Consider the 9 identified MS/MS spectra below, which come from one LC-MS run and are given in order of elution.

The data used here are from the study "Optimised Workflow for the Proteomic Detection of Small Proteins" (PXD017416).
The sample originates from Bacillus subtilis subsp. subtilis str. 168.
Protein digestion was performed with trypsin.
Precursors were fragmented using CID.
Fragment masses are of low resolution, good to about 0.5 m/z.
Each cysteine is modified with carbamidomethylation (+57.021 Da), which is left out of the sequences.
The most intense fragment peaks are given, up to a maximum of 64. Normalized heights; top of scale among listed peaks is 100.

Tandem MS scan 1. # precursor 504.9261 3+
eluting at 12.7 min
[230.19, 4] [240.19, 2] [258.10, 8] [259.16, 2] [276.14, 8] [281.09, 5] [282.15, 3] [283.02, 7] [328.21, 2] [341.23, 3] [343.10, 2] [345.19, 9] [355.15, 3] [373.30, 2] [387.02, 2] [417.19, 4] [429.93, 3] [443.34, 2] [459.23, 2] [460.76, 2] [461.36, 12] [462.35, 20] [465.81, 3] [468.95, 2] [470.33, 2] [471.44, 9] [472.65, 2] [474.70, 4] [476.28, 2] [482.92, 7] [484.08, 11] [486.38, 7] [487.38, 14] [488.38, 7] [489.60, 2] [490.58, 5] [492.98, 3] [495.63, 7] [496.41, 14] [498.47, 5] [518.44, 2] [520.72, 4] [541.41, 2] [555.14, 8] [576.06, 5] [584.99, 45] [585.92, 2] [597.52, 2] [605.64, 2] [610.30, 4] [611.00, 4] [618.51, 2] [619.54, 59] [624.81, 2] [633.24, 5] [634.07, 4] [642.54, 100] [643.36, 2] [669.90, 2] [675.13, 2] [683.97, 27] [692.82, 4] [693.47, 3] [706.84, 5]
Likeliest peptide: TKDERVEHLEEK
Conf.: firm, 99%
Calculated monoisotopic mass: 1511.7580 Da
Protein's organism: Bacillus subtilis
Peak assignments:
230.19  b2
258.10  y2-H2O
276.14  y2
345.19  b3
471.44  y11+++
584.99  y9++
619.54  b10++
642.54  y10++
683.97  b11++

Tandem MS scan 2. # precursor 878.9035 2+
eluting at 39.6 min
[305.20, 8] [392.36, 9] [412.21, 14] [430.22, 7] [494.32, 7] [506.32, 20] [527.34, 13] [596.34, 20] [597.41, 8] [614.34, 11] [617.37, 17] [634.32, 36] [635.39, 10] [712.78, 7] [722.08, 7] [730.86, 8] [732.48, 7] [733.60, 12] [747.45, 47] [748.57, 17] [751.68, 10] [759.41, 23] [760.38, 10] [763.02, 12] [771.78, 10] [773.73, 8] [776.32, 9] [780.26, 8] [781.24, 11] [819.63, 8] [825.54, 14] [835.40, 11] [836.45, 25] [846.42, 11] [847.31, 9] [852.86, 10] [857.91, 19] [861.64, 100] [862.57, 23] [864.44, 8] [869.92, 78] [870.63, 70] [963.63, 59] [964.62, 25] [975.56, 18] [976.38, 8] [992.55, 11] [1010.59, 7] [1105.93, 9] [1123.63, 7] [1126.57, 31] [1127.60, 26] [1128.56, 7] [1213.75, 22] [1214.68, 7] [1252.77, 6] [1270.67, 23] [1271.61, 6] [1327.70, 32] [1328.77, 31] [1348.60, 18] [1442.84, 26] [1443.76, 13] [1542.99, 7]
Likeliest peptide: QSVDGGSYSEIQNSSAK
Conf.: firm, 99%
Calculated monoisotopic mass: 1755.7911 Da
Protein's organism: Bacillus subtilis
Peak assignments:
305.20  y3
392.36  y4
412.21  b4-H2O
430.22  b4
506.32  y5
527.34  b6-NH3
614.34  b7-NH3
617.37  y6-NH3
634.32  y6
635.39  y6 isotope
722.08  y14++
747.45  y7
748.57  y7 isotope
776.32  b8-H2O
864.44  b9-NH3
869.92  parent-H2O++
963.63  y9
964.62  y9 isotope
992.55  b10-H2O
1010.59  b10
1123.63  b11
1126.57  y10
1127.60  y10 isotope
1213.75  y11
1214.68  y11 isotope
1252.77  y12-H2O
1270.67  y12
1271.61  y12 isotope
1327.70  y13
1328.77  y13 isotope
1348.60  b13-NH3
1442.84  y14
1443.76  y14 isotope

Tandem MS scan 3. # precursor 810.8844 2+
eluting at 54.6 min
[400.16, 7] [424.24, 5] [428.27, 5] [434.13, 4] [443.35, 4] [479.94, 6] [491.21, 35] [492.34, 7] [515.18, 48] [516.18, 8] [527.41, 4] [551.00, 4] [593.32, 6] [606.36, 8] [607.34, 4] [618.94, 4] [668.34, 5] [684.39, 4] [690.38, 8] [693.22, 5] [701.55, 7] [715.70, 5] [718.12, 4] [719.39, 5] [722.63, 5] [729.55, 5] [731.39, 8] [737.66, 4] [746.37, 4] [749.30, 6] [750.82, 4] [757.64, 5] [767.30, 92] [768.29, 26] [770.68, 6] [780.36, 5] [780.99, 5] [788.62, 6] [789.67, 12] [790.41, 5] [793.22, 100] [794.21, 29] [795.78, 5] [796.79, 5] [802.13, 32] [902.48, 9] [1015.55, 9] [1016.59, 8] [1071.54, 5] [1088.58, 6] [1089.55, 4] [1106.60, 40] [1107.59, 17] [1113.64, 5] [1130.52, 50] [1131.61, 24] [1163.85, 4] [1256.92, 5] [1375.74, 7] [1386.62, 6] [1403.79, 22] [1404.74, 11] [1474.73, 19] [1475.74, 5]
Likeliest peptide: RSGVDWNSLDGSEAK
Conf.: firm, 99%
Calculated monoisotopic mass: 1619.7540 Da
Protein's organism: Bacillus subtilis
Peak assignments:
491.21  y5
492.34  y5 isotope
515.18  b5
516.18  b5 isotope
606.36  y6
607.34  y6 isotope
684.39  b6-NH3
719.39  y7
802.13  parent-H2O++
902.48  b8
1015.55  b9
1016.59  b9 isotope
1088.58  y10-H2O
1106.60  y10
1107.59  y10 isotope
1113.64  b10-NH3
1130.52  b10
1131.61  b10 isotope
1386.62  b13-NH3
1403.79  b13
1404.74  b13 isotope
1474.73  b14
1475.74  b14 isotope

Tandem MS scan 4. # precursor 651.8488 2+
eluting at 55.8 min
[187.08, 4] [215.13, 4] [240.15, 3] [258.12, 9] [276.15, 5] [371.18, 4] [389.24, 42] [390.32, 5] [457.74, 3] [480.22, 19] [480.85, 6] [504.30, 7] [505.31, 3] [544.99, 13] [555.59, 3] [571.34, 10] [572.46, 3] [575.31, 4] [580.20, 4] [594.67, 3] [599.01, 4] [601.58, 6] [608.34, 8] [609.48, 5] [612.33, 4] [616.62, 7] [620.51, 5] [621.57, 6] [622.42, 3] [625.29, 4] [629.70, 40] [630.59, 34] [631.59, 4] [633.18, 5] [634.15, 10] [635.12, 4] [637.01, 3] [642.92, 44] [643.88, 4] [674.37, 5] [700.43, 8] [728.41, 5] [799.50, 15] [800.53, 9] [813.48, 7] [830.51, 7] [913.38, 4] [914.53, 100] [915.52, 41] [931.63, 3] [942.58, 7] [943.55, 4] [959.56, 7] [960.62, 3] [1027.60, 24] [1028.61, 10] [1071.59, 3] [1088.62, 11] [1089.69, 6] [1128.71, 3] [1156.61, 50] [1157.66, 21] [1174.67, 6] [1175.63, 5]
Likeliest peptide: TLEERVADLEK
Conf.: firm, 99%
Calculated monoisotopic mass: 1301.6827 Da
Protein's organism: Bacillus subtilis
Peak assignments:
215.13  b2
258.12  y2-H2O
276.15  y2
389.24  y3
390.32  y3 isotope
480.22  y8++
504.30  y4
505.31  y4 isotope
544.99  y9++
575.31  y5
612.33  b5-NH3
642.92  parent-H2O++
674.37  y6
700.43  a6
728.41  b6
799.50  b7
800.53  b7 isotope
813.48  y7-NH3
830.51  y7
914.53  b8
915.52  b8 isotope
942.58  y8-NH3
943.55  y8-NH3 isotope
959.56  y8
960.62  y8 isotope
1027.60  b9
1028.61  b9 isotope
1071.59  y9-NH3
1088.62  y9
1089.69  y9 isotope
1156.61  b10
1157.66  b10 isotope

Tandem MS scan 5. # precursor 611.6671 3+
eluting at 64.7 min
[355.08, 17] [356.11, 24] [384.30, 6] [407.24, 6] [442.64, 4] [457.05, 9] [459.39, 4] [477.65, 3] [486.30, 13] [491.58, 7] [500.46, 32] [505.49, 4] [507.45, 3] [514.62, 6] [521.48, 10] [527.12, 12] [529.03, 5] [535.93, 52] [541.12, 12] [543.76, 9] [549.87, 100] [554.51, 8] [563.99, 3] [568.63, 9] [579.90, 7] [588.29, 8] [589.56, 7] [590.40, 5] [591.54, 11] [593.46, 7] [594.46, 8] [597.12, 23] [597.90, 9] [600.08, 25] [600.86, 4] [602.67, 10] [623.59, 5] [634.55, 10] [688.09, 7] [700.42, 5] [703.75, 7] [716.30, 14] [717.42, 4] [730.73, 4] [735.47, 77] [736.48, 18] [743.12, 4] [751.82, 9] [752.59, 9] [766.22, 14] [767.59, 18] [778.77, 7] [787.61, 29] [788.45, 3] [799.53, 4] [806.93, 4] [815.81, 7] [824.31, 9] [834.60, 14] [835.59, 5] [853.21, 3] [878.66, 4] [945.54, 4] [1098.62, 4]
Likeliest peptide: ADIKREGNDVTLFAVGK
Conf.: firm, 99%
Calculated monoisotopic mass: 1831.9792 Da
Protein's organism: Bacillus subtilis
Peak assignments:
500.46  b9++
521.48  y5
541.12  b10-H2O++
549.87  b10++ or y15+++
591.54  b11-H2O++
634.55  y6
703.75  y13++
735.47  y7
736.48  y7 isotope
752.59  b7-H2O
766.22  b14++
767.59  y14++
824.31  y15++
834.60  y8
835.59  y8 isotope
1098.62  b10

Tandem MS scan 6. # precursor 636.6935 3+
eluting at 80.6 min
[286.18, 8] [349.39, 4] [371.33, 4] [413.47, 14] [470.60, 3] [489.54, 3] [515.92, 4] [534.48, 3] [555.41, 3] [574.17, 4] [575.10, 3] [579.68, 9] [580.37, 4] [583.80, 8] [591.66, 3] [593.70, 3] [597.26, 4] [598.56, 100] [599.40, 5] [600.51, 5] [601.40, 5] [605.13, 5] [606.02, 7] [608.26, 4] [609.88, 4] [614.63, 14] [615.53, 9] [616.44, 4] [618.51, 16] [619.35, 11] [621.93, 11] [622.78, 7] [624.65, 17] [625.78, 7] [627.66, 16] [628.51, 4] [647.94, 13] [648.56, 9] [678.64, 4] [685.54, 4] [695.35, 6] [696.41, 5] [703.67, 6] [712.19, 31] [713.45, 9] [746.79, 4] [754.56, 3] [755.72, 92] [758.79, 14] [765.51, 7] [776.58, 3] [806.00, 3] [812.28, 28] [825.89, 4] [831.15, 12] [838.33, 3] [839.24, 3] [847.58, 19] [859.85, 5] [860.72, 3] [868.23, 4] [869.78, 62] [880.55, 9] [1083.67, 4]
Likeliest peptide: GIDLSQVPTGDPLGRVRK
Conf.: firm, 99%
Calculated monoisotopic mass: 1907.0589 Da
Protein's organism: Bacillus subtilis
Peak assignments:
286.18  b3
413.47  y7++
598.56  y11++
614.63  b6
712.19  y13++
713.45  b7
755.72  y14++
812.28  y15++
869.78  y16++
1083.67  b11

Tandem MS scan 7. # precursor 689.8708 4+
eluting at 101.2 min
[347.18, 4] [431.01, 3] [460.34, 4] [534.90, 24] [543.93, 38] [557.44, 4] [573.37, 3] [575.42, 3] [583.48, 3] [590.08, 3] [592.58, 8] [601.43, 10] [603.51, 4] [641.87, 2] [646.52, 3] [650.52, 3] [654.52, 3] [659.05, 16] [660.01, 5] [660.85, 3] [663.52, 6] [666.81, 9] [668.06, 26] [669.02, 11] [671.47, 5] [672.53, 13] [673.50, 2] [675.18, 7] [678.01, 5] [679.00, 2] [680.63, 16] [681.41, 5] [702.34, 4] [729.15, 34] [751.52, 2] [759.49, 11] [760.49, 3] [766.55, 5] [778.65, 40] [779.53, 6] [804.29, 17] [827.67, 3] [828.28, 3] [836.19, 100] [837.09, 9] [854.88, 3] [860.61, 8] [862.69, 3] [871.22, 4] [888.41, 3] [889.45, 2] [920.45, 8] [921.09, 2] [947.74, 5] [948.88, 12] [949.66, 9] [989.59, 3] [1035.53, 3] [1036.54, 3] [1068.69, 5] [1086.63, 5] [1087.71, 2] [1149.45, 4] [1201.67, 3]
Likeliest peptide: NRLFNQRLAETLVDPETGEILAEK
Conf.: firm, 99%
Calculated monoisotopic mass: 2755.4505 Da
Protein's organism: Bacillus subtilis
Peak assignments:
347.18  y3
460.34  y4
543.93  y10++
573.37  y5
601.43  y11++
666.81  b17+++
672.53  b11++
702.34  y6
729.15  b12++
759.49  y7
760.49  y7 isotope
778.65  b13++
804.29  b21+++
836.19  b14++
860.61  y8
948.88  b16++
989.59  y9
1068.69  y10-H2O
1086.63  y10
1087.71  y10 isotope
1201.67  y11

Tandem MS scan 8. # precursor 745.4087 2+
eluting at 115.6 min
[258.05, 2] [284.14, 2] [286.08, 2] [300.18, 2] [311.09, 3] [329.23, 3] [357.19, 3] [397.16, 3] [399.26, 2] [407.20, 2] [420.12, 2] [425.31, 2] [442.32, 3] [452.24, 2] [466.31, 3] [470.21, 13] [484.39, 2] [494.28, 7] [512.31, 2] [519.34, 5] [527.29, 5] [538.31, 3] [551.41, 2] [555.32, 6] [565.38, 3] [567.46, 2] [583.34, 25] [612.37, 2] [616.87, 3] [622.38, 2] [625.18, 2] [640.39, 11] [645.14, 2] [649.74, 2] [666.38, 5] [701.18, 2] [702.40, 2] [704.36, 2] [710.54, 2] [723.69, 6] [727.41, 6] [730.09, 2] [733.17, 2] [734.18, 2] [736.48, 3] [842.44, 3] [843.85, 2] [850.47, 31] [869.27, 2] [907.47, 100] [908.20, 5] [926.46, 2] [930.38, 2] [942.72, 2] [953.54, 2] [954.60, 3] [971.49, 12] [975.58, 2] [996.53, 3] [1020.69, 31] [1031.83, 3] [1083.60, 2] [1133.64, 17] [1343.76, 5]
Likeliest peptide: ADAVLIGPQMSFLK
Conf.: firm, 99%
Calculated monoisotopic mass: 1488.8010 Da
Protein's organism: Bacillus subtilis
Peak assignments:
329.23  a4
357.19  b4
442.32  a5
452.24  b5-H2O
470.21  b5
494.28  y4
555.32  a6
565.38  b6-H2O
567.46  y10++
583.34  b6
612.37  a7
616.87  y11++
622.38  b7-H2O
640.39  b7
850.47  y7
907.47  y8
996.53  b10
1020.69  y9
1083.60  b11
1133.64  y10
1343.76  b13

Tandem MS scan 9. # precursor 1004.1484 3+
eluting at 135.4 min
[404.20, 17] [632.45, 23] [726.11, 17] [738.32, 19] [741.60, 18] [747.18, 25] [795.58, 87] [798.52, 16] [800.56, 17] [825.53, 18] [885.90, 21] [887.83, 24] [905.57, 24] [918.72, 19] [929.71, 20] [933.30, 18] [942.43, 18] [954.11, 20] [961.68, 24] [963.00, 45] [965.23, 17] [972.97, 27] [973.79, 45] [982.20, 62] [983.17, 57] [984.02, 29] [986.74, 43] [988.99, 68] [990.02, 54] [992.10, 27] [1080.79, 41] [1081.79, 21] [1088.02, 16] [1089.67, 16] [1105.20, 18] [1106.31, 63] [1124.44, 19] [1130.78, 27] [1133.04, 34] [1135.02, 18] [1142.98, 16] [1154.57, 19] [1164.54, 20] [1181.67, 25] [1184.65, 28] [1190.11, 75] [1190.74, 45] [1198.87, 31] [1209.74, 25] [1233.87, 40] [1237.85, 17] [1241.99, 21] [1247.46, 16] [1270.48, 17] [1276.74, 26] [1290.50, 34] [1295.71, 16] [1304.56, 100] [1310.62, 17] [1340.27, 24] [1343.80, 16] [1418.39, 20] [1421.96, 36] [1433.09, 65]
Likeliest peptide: (pyro)-QNGERDFVFNRGADALFTLEDIDQEK
Conf.: good, 90%
Calculated monoisotopic mass: 3009.4104 Da
Protein's organism: Bacillus subtilis
Peak assignments:
404.20  y3
632.45  y5
738.32  b13++
747.18  y6
795.58  b14++
887.83  b16++
1164.54  y20++
1190.11  b21++
1304.56  b23++
1433.09  b25++